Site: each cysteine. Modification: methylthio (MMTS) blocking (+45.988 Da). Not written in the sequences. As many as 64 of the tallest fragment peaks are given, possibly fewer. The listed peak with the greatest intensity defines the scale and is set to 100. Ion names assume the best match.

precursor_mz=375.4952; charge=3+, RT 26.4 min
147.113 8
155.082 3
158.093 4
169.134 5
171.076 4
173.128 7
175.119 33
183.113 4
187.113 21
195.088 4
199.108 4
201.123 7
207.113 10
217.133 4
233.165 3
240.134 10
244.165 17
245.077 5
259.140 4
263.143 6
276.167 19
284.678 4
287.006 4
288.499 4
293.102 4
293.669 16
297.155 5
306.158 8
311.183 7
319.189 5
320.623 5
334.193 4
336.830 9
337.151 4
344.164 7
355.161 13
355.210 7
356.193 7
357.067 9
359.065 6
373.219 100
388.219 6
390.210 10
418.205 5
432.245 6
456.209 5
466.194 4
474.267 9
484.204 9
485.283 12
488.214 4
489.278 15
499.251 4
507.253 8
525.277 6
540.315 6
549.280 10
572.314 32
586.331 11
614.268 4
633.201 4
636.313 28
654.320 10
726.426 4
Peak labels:
- y1 +R, 175.119
- y2 +T, 276.167
- y3 +P, 373.219
- y3 2+, 187.113
- y4 +T, 474.267
- y1-NH3, 158.093
- y2-NH3, 259.140
- y3-H2O, 355.210
- y3-NH3, 356.193
- b2-H2O, 240.134
- b3-H2O, 355.161
- b4-H2O, 484.204
- b5-H2O, 633.201
Best candidate: EKDECTPTR
Confidence: 99%
Alternative assignments: nothing close
Chemical formula: C43H73N13O18S2
Theoretical neutral mass: 1123.4638 Da
Precursor error: -0.0 ppm
Intensity explained: 39%
Bonds covered: 4 of 8
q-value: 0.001
Source protein: U2 snRNP-associated SURP motif-containing protein (U2surp, Q6NV83)
Location: 914-922
Taxon: Mus musculus
Measured neutral mass: 1123.464 Da
Residues whose order the peaks leave open: E1-C5

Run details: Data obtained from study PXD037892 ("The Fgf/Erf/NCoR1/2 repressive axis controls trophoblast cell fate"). The sample was sourced from Mus musculus. Sample conditions: strain: TSGFP trophoblast stem cell line; material: trophoblast stem cells; genotype: Tbl1x-3xFlag overexpression; treatment: PD0325901; dose: 3 µM; extract: anti-FLAG co-immunoprecipitation of nuclear extract, on-bead digest; method: Orbitrap Fusion Lumos. The peptides result from digestion with trypsin. Fragmentation was done with HCD.